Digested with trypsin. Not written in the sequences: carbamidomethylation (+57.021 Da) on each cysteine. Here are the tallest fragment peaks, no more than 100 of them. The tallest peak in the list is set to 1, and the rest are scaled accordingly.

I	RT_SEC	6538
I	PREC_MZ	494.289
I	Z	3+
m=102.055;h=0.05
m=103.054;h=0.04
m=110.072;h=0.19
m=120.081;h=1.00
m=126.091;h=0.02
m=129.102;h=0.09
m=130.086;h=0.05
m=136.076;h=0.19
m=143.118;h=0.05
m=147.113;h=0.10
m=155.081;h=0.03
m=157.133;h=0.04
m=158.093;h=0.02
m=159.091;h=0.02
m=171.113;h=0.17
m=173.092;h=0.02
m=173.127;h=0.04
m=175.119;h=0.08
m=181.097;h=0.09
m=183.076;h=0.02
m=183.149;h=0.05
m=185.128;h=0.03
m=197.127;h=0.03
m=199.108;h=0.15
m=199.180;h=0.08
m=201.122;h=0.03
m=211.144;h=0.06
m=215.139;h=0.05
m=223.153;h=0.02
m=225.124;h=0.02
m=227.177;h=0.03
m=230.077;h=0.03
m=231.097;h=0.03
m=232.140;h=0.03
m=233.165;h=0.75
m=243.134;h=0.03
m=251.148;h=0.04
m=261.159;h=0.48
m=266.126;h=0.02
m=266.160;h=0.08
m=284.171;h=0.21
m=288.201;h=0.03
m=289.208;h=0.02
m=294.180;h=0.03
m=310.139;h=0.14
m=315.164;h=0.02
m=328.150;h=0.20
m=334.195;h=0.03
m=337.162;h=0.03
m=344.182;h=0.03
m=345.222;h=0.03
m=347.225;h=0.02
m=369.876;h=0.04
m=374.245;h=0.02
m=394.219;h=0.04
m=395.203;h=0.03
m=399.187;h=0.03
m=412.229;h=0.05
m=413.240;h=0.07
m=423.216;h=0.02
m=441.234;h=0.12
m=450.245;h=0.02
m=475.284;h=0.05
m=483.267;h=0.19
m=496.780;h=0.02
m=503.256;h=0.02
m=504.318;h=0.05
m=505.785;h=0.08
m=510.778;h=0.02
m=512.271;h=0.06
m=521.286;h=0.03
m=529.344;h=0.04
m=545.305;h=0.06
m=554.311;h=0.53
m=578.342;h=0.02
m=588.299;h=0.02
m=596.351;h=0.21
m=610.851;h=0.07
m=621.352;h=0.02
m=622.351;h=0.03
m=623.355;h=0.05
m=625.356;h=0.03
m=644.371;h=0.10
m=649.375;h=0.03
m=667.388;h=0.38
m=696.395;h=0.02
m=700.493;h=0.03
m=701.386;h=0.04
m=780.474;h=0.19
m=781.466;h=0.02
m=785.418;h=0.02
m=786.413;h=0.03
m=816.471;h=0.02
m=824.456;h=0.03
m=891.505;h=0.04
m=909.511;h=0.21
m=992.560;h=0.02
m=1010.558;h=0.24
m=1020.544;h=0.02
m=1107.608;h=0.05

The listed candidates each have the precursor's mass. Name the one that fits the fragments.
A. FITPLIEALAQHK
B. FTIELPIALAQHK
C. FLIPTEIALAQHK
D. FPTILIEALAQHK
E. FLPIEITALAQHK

The peptide is FLIPTEIALAQHK (C). Count of matched b and y ions: 10 for A, 9 for B, 17 for C, 8 for D and 11 for E.

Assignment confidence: near certain
Fragment assignments:
102.055 imm. E
110.072 imm. H
120.081 imm. F
129.102 y1-H2O
130.086 y1-NH3
147.113 y1
157.133 internal IA-CO
171.113 internal PT-CO
181.097 internal PT-H2O
183.149 internal IP-CO
185.128 internal IA
199.108 internal PT
199.180 internal LI-CO
211.144 internal IP
215.139 internal EI-CO
225.124 internal EI-H2O
227.177 internal LI
231.097 internal TE
233.165 a2
243.134 internal EI
261.159 b2
266.126 internal QH
266.160 y2-H2O
284.171 y2
310.139 internal PTE-H2O
328.150 internal PTE
334.195 y6^2
337.162 internal AQH
344.182 internal TEI
369.876 y10^3
374.245 b3
394.219 y3-H2O
395.203 y3-NH3
412.229 y3
441.234 internal IPTE
450.245 internal LAQH
483.267 y4
496.780 y9-H2O^2
505.785 y9^2
512.271 internal PTEIA
545.305 y10-H2O^2
554.311 y10^2
596.351 y5
610.851 y11^2
625.356 internal PTEIAL
667.388 y6
701.386 b6
780.474 y7
891.505 y8-H2O
909.511 y8
992.560 y9-H2O
1010.558 y9
1107.608 y10